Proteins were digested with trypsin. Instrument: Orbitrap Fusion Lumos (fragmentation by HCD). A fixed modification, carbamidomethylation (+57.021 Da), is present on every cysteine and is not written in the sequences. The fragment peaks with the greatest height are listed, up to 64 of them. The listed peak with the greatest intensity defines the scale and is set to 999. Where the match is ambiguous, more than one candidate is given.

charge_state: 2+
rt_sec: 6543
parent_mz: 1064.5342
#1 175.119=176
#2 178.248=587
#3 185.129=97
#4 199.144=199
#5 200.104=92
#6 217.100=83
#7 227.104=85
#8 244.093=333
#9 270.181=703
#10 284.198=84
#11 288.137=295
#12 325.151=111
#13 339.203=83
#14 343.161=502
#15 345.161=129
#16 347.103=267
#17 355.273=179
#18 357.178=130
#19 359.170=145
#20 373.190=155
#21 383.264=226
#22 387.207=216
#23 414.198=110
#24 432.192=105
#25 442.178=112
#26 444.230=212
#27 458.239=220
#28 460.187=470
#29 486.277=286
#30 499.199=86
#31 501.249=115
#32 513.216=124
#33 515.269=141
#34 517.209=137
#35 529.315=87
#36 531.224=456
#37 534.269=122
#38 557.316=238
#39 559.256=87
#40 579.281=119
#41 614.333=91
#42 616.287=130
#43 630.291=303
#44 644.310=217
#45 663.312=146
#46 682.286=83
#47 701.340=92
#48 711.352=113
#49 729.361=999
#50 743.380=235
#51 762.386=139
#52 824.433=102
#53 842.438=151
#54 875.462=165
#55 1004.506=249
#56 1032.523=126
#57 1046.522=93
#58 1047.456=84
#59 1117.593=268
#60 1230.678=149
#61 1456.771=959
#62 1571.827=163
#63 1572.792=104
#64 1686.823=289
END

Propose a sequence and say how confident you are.
VDQVDDPELLELVEMEVR
Conf.: 99%

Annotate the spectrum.
y1 = 175.12, b3-H2O = 325.15, b3 = 343.16, y4 = 534.27, y5 = 663.31, y6 = 762.39, y7 = 875.46, y8 = 1004.51, y9 = 1117.59, y10 = 1230.68, y12 = 1456.77, y14 = 1686.82